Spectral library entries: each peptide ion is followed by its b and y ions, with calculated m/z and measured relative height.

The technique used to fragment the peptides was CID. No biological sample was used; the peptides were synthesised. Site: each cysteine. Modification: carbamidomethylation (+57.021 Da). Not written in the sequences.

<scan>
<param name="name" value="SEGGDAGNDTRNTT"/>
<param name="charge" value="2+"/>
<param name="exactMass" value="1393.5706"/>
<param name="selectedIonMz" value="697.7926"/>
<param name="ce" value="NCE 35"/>
<peakList>
<ion mass="638.263" y="1000" ion="b13^2"/>
<ion mass="949.433" y="837" ion="y9"/>
<ion mass="878.396" y="500" ion="y8"/>
<ion mass="589.755" y="449" ion="y12^2"/>
<ion mass="592.305" y="418" ion="y5"/>
<ion mass="530.718" y="224" ion="b11^2"/>
<ion mass="446.152" y="194" ion="b5"/>
<ion mass="1060.429" y="184" ion="b11"/>
<ion mass="491.257" y="173" ion="y4"/>
<ion mass="587.740" y="173" ion="b12^2"/>
<ion mass="803.280" y="173" ion="b9"/>
<ion mass="821.375" y="163" ion="y7"/>
<ion mass="654.277" y="153" ion="y13^2"/>
<ion mass="1174.472" y="122" ion="b12"/>
<ion mass="1178.503" y="122" ion="y12"/>
<ion mass="707.332" y="112" ion="y6"/>
<ion mass="517.189" y="102" ion="b6"/>
<ion mass="574.210" y="92" ion="b7"/>
<ion mass="1064.460" y="61" ion="y10"/>
<ion mass="1121.482" y="61" ion="y11"/>
<ion mass="411.191" y="51" ion="y7^2"/>
<ion mass="217.082" y="41" ion="b2"/>
<ion mass="904.328" y="41" ion="b10"/>
<ion mass="274.103" y="31" ion="b3"/>
<ion mass="331.125" y="31" ion="b4"/>
<ion mass="561.245" y="31" ion="y11^2"/>
<ion mass="1275.520" y="20" ion="b13"/>
<ion mass="335.156" y="10" ion="y3"/>
<ion mass="475.220" y="10" ion="y9^2"/>
</peakList>
</scan>

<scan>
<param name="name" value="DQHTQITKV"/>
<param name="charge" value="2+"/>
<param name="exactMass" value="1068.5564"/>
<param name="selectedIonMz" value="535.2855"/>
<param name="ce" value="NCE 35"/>
<peakList>
<ion mass="824.390" y="1000" ion="b7"/>
<ion mass="477.772" y="970" ion="y8^2"/>
<ion mass="413.743" y="960" ion="y7^2"/>
<ion mass="723.342" y="810" ion="b6"/>
<ion mass="476.746" y="680" ion="b8^2"/>
<ion mass="689.419" y="610" ion="y6"/>
<ion mass="482.199" y="600" ion="b4"/>
<ion mass="826.478" y="590" ion="y7"/>
<ion mass="460.313" y="550" ion="y4"/>
<ion mass="347.229" y="500" ion="y3"/>
<ion mass="246.181" y="340" ion="y2"/>
<ion mass="381.152" y="320" ion="b3"/>
<ion mass="610.258" y="270" ion="b5"/>
<ion mass="244.093" y="220" ion="b2"/>
<ion mass="588.372" y="180" ion="y5"/>
<ion mass="412.698" y="140" ion="b7^2"/>
<ion mass="952.485" y="70" ion="b8"/>
<ion mass="305.633" y="60" ion="b5^2"/>
<ion mass="345.213" y="50" ion="y6^2"/>
<ion mass="230.660" y="40" ion="y4^2"/>
<ion mass="241.603" y="30" ion="b4^2"/>
<ion mass="362.175" y="10" ion="b6^2"/>
</peakList>
</scan>

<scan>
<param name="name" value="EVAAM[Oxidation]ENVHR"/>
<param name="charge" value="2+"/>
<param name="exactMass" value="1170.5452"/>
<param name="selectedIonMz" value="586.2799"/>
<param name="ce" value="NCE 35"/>
<peakList>
<ion mass="472.224" y="1000" ion="y8^2"/>
<ion mass="312.178" y="276" ion="y2"/>
<ion mass="436.706" y="241" ion="y7^2"/>
<ion mass="654.332" y="241" ion="y5"/>
<ion mass="801.367" y="241" ion="y6"/>
<ion mass="943.441" y="207" ion="y8"/>
<ion mass="525.289" y="172" ion="y4"/>
<ion mass="872.404" y="172" ion="y7"/>
<ion mass="521.759" y="138" ion="y9^2"/>
<ion mass="997.441" y="138" ion="b9"/>
<ion mass="411.246" y="103" ion="y3"/>
<ion mass="175.119" y="69" ion="y1"/>
<ion mass="300.155" y="69" ion="b3"/>
<ion mass="401.187" y="69" ion="y6^2"/>
<ion mass="229.118" y="34" ion="b2"/>
<ion mass="860.382" y="34" ion="b8"/>
</peakList>
</scan>

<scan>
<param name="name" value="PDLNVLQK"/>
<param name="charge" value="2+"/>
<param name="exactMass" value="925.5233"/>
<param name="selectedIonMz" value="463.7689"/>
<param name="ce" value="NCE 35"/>
<peakList>
<ion mass="714.451" y="1000" ion="y6"/>
<ion mass="829.478" y="620" ion="y7"/>
<ion mass="601.367" y="500" ion="y5"/>
<ion mass="213.087" y="480" ion="b2"/>
<ion mass="388.255" y="300" ion="y3"/>
<ion mass="539.282" y="250" ion="b5"/>
<ion mass="326.171" y="180" ion="b3"/>
<ion mass="487.324" y="170" ion="y4"/>
<ion mass="652.366" y="170" ion="b6"/>
<ion mass="440.214" y="160" ion="b4"/>
<ion mass="780.425" y="160" ion="b7"/>
<ion mass="275.171" y="110" ion="y2"/>
<ion mass="147.113" y="90" ion="y1"/>
<ion mass="357.729" y="30" ion="y6^2"/>
<ion mass="415.243" y="30" ion="y7^2"/>
<ion mass="244.166" y="20" ion="y4^2"/>
</peakList>
</scan>

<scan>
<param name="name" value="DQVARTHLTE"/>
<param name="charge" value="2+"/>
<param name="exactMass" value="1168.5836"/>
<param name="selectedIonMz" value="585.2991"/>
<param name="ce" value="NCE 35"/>
<peakList>
<ion mass="461.249" y="1000" ion="b8^2"/>
<ion mass="511.773" y="760" ion="b9^2"/>
<ion mass="808.406" y="570" ion="b7"/>
<ion mass="921.490" y="440" ion="b8"/>
<ion mass="404.707" y="430" ion="b7^2"/>
<ion mass="827.437" y="350" ion="y7"/>
<ion mass="527.786" y="320" ion="y9^2"/>
<ion mass="926.505" y="260" ion="y8"/>
<ion mass="244.093" y="220" ion="b2"/>
<ion mass="249.108" y="200" ion="y2"/>
<ion mass="671.347" y="120" ion="b6"/>
<ion mass="570.299" y="110" ion="b5"/>
<ion mass="756.400" y="110" ion="y6"/>
<ion mass="463.756" y="90" ion="y8^2"/>
<ion mass="343.161" y="70" ion="b3"/>
<ion mass="362.192" y="60" ion="y3"/>
<ion mass="499.251" y="60" ion="y4"/>
<ion mass="600.299" y="50" ion="y5"/>
<ion mass="414.198" y="30" ion="b4"/>
</peakList>
</scan>

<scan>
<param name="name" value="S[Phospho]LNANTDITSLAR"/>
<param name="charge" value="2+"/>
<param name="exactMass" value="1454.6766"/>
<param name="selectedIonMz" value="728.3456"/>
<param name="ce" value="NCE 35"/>
<peakList>
<ion mass="547.320" y="1000" ion="y5"/>
<ion mass="990.521" y="670" ion="y9"/>
<ion mass="1061.559" y="530" ion="y10"/>
<ion mass="876.479" y="490" ion="y8"/>
<ion mass="660.404" y="440" ion="y6"/>
<ion mass="588.304" y="380" ion="y11^2"/>
<ion mass="775.431" y="360" ion="y7"/>
<ion mass="446.272" y="350" ion="y4"/>
<ion mass="681.260" y="260" ion="b6"/>
<ion mass="395.133" y="230" ion="b3"/>
<ion mass="466.170" y="230" ion="b4"/>
<ion mass="246.156" y="170" ion="y2"/>
<ion mass="1175.601" y="160" ion="y11"/>
<ion mass="359.240" y="130" ion="y3"/>
<ion mass="644.846" y="120" ion="y12^2"/>
<ion mass="580.213" y="110" ion="b5"/>
<ion mass="281.090" y="70" ion="b2"/>
<ion mass="1281.572" y="70" ion="b12"/>
<ion mass="796.287" y="50" ion="b7"/>
<ion mass="1010.419" y="50" ion="b9"/>
<ion mass="909.371" y="40" ion="b8"/>
<ion mass="1097.451" y="40" ion="b10"/>
<ion mass="495.764" y="30" ion="y9^2"/>
<ion mass="531.283" y="30" ion="y10^2"/>
<ion mass="1210.535" y="30" ion="b11"/>
<ion mass="388.219" y="20" ion="y7^2"/>
<ion mass="438.743" y="20" ion="y8^2"/>
</peakList>
</scan>

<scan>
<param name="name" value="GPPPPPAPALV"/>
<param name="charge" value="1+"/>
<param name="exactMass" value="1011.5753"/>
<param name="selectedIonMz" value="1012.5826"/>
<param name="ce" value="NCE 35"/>
<peakList>
<ion mass="858.508" y="1000" ion="y9"/>
<ion mass="895.504" y="200" ion="b10"/>
<ion mass="664.403" y="170" ion="y7"/>
<ion mass="761.456" y="170" ion="y8"/>
<ion mass="614.330" y="130" ion="b7"/>
<ion mass="782.420" y="60" ion="b9"/>
<ion mass="955.561" y="20" ion="y10"/>
</peakList>
</scan>

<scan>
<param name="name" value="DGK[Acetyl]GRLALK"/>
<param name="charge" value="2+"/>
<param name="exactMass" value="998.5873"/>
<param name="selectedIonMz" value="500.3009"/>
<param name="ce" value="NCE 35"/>
<peakList>
<ion mass="442.787" y="1000" ion="y8^2"/>
<ion mass="853.489" y="230" ion="b8"/>
<ion mass="740.405" y="120" ion="b7"/>
<ion mass="657.441" y="90" ion="y6"/>
<ion mass="343.161" y="50" ion="b3"/>
<ion mass="260.197" y="30" ion="y2"/>
<ion mass="414.277" y="30" ion="y7^2"/>
<ion mass="147.113" y="20" ion="y1"/>
<ion mass="370.706" y="20" ion="b7^2"/>
<ion mass="444.318" y="20" ion="y4"/>
<ion mass="556.284" y="20" ion="b5"/>
<ion mass="669.368" y="20" ion="b6"/>
<ion mass="331.234" y="10" ion="y3"/>
</peakList>
</scan>

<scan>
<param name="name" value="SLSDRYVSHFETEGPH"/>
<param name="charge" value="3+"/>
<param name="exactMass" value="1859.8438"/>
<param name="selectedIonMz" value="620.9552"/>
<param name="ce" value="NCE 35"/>
<peakList>
<ion mass="816.352" y="1000" ion="y7"/>
<ion mass="830.871" y="910" ion="y14^2"/>
<ion mass="804.868" y="820" ion="b14^2"/>
<ion mass="523.257" y="660" ion="b9^2"/>
<ion mass="661.312" y="560" ion="b11^2"/>
<ion mass="669.284" y="530" ion="y6"/>
<ion mass="596.791" y="510" ion="b10^2"/>
<ion mass="776.357" y="460" ion="b13^2"/>
<ion mass="821.415" y="460" ion="b7"/>
<ion mass="853.394" y="450" ion="b15^2"/>
<ion mass="908.447" y="430" ion="b8"/>
<ion mass="540.241" y="350" ion="y5"/>
<ion mass="477.209" y="270" ion="y8^2"/>
<ion mass="310.151" y="240" ion="y3"/>
<ion mass="729.842" y="220" ion="y12^2"/>
<ion mass="711.836" y="180" ion="b12^2"/>
<ion mass="1045.506" y="180" ion="b9"/>
<ion mass="520.725" y="150" ion="y9^2"/>
<ion mass="722.347" y="80" ion="b6"/>
<ion mass="787.355" y="80" ion="y13^2"/>
<ion mass="439.194" y="70" ion="y4"/>
<ion mass="953.411" y="70" ion="y8"/>
<ion mass="1040.443" y="70" ion="y9"/>
<ion mass="253.130" y="60" ion="y2"/>
<ion mass="201.123" y="40" ion="b2"/>
<ion mass="403.182" y="40" ion="b4"/>
<ion mass="559.283" y="40" ion="b5"/>
<ion mass="1192.575" y="30" ion="b10"/>
<ion mass="288.155" y="20" ion="b3"/>
<ion mass="408.680" y="20" ion="y7^2"/>
<ion mass="411.211" y="20" ion="b7^2"/>
<ion mass="454.727" y="20" ion="b8^2"/>
<ion mass="570.259" y="20" ion="y10^2"/>
<ion mass="887.413" y="20" ion="y15^2"/>
<ion mass="1321.617" y="20" ion="b11"/>
</peakList>
</scan>